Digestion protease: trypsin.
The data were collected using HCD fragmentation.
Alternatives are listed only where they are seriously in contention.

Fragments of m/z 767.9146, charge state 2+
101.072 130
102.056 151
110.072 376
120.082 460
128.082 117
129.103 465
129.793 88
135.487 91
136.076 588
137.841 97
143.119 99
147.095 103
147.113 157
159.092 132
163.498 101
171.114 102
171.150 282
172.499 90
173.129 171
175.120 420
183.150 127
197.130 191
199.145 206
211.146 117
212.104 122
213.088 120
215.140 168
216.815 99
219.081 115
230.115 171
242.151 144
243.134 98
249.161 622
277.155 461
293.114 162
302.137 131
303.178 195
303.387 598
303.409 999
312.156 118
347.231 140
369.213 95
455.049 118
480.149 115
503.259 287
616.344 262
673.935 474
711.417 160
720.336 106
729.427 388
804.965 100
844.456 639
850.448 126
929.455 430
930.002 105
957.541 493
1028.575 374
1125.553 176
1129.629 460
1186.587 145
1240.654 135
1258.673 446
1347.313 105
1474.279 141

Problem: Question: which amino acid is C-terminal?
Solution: R, that is, arginine.

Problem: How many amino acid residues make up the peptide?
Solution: Length: 13 residues.

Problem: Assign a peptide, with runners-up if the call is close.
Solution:
* IYETALDLLAEQR | 0.99

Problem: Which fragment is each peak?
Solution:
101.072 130 immonium Q
102.056 151 immonium E
110.072 376 unknown
120.082 460 unknown
128.082 117 unknown
129.103 465 unknown
129.793 88 unknown
135.487 91 unknown
136.076 588 immonium Y
137.841 97 unknown
143.119 99 unknown
147.095 103 unknown
147.113 157 unknown
159.092 132 unknown
163.498 101 unknown
171.114 102 unknown
171.150 282 unknown
172.499 90 unknown
173.129 171 unknown
175.120 420 y1
183.150 127 unknown
197.130 191 unknown
199.145 206 unknown
211.146 117 unknown
212.104 122 unknown
213.088 120 unknown
215.140 168 unknown
216.815 99 unknown
219.081 115 unknown
230.115 171 unknown
242.151 144 unknown
243.134 98 unknown
249.161 622 a2
277.155 461 b2
293.114 162 unknown
302.137 131 int(ETA)
303.178 195 y2
303.387 598 unknown
303.409 999 unknown
312.156 118 unknown
347.231 140 unknown
369.213 95 unknown
455.049 118 unknown
480.149 115 unknown
503.259 287 y4
616.344 262 y5
673.935 474 unknown
711.417 160 y6-H2O
720.336 106 unknown
729.427 388 y6
804.965 100 unknown
844.456 639 y7
850.448 126 unknown
929.455 430 unknown
930.002 105 unknown
957.541 493 y8
1028.575 374 y9
1125.553 176 unknown
1129.629 460 y10
1186.587 145 unknown
1240.654 135 y11-H2O
1258.673 446 y11
1347.313 105 unknown
1474.279 141 unknown

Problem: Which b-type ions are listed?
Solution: b2.

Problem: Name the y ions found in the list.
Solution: y1, y2, y4, y5, y6, y7, y8, y9, y10 and y11.

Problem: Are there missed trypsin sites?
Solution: Zero.

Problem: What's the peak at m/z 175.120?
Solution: m/z 175.120 is identified as y1, representing the last residue (R), charge 1+.